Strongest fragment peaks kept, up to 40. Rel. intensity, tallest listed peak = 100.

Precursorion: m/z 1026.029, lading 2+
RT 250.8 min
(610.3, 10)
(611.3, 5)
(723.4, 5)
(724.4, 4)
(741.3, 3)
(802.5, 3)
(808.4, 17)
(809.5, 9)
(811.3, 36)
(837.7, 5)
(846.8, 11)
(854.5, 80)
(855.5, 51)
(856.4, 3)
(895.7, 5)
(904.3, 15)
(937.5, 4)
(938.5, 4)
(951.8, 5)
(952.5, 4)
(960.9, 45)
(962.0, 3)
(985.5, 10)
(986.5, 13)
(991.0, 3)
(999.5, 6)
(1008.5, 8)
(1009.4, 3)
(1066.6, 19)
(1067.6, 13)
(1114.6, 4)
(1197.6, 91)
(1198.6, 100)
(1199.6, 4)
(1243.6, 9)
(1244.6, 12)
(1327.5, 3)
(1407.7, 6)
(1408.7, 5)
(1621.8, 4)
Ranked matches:
* [TMT6plex]-YNTSIEEMPLNVADLI [high, 90%]
Intensity explained: 50%
Bonds covered: 5 of 15
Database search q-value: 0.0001
Neutral mass: 2050.043 Da
Annotation: b5 (808.4) | b5 13C (809.5) | y8 (854.5) | y8 13C (855.5) | b6 (937.5) | y9 (985.5) | b7 (1066.6) | b7 13C (1067.6) | y10 (1114.6) | b8 (1197.6) | y11 (1243.6) | b10 (1407.7) | b10 13C (1408.7)

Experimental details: In terms of species, the sample is from Rattus norvegicus. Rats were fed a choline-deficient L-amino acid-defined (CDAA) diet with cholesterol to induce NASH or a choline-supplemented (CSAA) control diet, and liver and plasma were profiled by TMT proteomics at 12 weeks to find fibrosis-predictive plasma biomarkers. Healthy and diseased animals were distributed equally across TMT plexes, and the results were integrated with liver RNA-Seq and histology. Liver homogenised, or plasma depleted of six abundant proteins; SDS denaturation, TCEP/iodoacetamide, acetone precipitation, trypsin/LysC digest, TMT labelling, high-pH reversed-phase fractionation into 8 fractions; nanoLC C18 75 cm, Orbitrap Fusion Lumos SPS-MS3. Sample details: strain: Han Wistar (RjHan:WI); time: 12 weeks on diet; diet: CDAA and CSAA animals mixed in one TMT plex. Cleaved with trypsin. Fragmentation: CID; instrument: Orbitrap Fusion Lumos. Low-resolution MS/MS; allow 0.5 m/z on fragment masses.